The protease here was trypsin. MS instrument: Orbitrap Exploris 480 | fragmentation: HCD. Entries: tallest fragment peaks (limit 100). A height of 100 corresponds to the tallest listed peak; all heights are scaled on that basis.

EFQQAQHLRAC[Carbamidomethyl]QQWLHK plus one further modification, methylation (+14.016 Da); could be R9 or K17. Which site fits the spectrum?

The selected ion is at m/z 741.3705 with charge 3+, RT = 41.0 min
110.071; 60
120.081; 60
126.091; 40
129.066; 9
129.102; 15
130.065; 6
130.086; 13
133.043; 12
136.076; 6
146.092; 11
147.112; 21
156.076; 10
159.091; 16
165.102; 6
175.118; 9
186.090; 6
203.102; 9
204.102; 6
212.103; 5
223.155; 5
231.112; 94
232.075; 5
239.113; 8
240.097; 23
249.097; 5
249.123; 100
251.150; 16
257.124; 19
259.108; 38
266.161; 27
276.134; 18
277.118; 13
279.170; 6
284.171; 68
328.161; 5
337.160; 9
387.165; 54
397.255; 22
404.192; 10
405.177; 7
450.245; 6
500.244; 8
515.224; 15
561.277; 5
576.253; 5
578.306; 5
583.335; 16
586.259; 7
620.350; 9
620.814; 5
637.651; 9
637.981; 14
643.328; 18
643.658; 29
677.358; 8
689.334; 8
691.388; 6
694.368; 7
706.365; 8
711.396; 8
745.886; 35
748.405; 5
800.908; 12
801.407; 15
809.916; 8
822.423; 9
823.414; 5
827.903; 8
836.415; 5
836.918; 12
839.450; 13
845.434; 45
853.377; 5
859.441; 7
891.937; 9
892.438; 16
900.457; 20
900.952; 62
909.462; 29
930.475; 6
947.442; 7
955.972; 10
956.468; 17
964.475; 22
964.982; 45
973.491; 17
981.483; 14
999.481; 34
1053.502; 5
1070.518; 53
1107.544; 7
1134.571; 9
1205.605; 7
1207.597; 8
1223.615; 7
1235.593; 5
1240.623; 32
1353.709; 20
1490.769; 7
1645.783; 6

Localized to R9: EFQQAQHLR[Methyl]AC[Carbamidomethyl]QQWLHK. Take y2 at 284.171, y7 at 999.481 and y8 at 1070.518: this evidence fits R9 and not K17.

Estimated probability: 90%
Peak labels: H immonium 110.071 | F immonium 120.081 | y1-H2O 129.102 | y1-NH3 130.086 | C(cam) immonium 133.043 | y1 147.112 | W immonium 159.091 | int. HL-CO 223.155 | int. AC[Carbamidomethyl] 232.075 | a2 249.123 | int. HL 251.150 | int. QQ 257.124 | b2-H2O 259.108 | y2-H2O 266.161 | int. FQ 276.134 | b2 277.118 | y2 284.171 | int. QQA 328.161 | int. AQH 337.160 | b3-H2O 387.165 | y3 397.255 | int. FQQ 404.192 | b3 405.177 | int. AQHL 450.245 | y7²⁺ 500.244 | b4-H2O 515.224 | y4 583.335 | b5-H2O 586.259 | y9²⁺ 620.814 | y10²⁺ 677.358 | y5-NH3 694.368 | y5 711.396 | y11²⁺ 745.886 | y12-NH3²⁺ 801.407 | y12²⁺ 809.916 | y6-NH3 822.423 | y13-NH3²⁺ 836.918 | y6 839.450 | y13²⁺ 845.434 | y14-NH3²⁺ 900.952 | y14²⁺ 909.462 | b8-H2O 964.475 | y15-NH3²⁺ 964.982 | y15²⁺ 973.491 | y7 999.481 | y8-NH3 1053.502 | y8 1070.518 | b9-H2O 1134.571 | b10-H2O 1205.605 | b10 1223.615 | y9 1240.623 | y10 1353.709 | y11 1490.769